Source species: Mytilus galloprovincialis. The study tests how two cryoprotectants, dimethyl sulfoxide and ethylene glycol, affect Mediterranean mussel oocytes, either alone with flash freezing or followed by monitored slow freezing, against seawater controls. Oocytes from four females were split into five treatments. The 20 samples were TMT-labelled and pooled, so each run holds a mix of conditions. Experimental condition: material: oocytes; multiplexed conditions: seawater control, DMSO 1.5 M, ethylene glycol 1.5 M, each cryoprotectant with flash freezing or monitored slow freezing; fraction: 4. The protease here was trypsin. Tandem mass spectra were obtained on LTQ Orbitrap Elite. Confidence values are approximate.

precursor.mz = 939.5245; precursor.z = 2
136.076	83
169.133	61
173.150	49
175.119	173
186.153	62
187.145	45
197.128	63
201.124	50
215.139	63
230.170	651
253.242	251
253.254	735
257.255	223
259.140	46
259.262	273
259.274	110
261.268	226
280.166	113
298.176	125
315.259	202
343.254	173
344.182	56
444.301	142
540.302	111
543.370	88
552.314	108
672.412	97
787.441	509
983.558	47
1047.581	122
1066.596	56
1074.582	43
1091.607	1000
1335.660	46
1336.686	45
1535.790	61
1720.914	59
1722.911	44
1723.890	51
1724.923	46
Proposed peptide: [TMT6plex]-LTVEDPVTLEYITR
Reliability: 99%
Modified residues: a TMT 6/10/11-plex tag on the N-terminus; Precursor mass error: -0.2 ppm; Bond coverage: 8 of 13; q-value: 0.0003; Precursor neutral mass: 1877.034 Da; Residues whose order the peaks leave open: P6-V7, T8-E10, Y11-T13
Peak identities: imm(Y) at 136.076, internal PV-CO at 169.133, y1 at 175.119, internal TL-CO at 187.145, internal PV at 197.128, internal TV at 201.124, internal TL at 215.139, cleaved tag at 230.170, y2-NH3 at 259.140, internal PVT-H2O at 280.166, internal PVT at 298.176, a1 at 315.259, b1 at 343.254, internal TLE at 344.182, b2 at 444.301, internal PVTLE at 540.302, b3 at 543.370, y4 at 552.314, b4 at 672.412, b5 at 787.441, b7 at 983.558, b8-H2O at 1066.596, y9-NH3 at 1074.582, y9 at 1091.607, y13 at 1535.790